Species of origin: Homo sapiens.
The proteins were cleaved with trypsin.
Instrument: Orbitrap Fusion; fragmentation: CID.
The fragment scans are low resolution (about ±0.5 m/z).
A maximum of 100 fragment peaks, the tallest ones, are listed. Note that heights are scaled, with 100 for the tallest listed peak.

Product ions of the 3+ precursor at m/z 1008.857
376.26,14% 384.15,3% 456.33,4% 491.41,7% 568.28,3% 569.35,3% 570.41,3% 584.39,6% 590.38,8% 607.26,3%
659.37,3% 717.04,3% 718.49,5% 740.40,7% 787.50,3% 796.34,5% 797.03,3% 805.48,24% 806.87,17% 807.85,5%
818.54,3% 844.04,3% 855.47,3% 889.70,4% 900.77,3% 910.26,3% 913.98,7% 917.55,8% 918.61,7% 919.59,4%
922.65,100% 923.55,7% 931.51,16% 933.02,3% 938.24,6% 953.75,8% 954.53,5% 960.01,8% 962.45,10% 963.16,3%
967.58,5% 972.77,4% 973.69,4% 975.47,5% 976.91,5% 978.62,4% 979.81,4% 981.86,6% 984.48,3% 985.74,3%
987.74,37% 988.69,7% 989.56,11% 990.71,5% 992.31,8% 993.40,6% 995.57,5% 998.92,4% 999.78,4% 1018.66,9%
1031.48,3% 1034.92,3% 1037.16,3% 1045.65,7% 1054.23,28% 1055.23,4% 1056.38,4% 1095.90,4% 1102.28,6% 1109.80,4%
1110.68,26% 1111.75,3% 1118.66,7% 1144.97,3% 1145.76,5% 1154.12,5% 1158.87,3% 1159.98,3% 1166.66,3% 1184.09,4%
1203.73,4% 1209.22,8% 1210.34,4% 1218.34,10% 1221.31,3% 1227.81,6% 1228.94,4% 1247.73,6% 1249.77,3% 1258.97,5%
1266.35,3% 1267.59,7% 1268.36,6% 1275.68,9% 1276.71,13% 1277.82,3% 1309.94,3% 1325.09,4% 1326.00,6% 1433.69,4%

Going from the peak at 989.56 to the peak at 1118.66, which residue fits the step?
Delta = 129.10; match: glutamate (E) (residue mass 129.04).

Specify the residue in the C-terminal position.
It is lysine (K).

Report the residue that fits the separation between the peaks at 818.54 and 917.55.
The two peaks differ by 99.01; this matches valine (V), residue mass 99.07.

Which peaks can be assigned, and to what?
376.26  y1
590.38  y3
718.49  y4
805.48  y5
989.56  y7
1118.66  y8
1247.73  y9
1433.69  y10
456.33  b2
584.39  b3
818.54  b5
917.55  b6
1045.65  b7
1203.73  b9
953.75  b14++
1018.66  b15++
1054.23  b16++
1110.68  b17++
1218.34  b19++
1267.59  b20++

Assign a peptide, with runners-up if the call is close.
(tmt)-LIQPHVQASNNC(cam)WEEAISQVDK(tmt) (confidence 0.99)

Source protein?
Vezatin (VEZT, Q9HBM0), residues 477 to 498.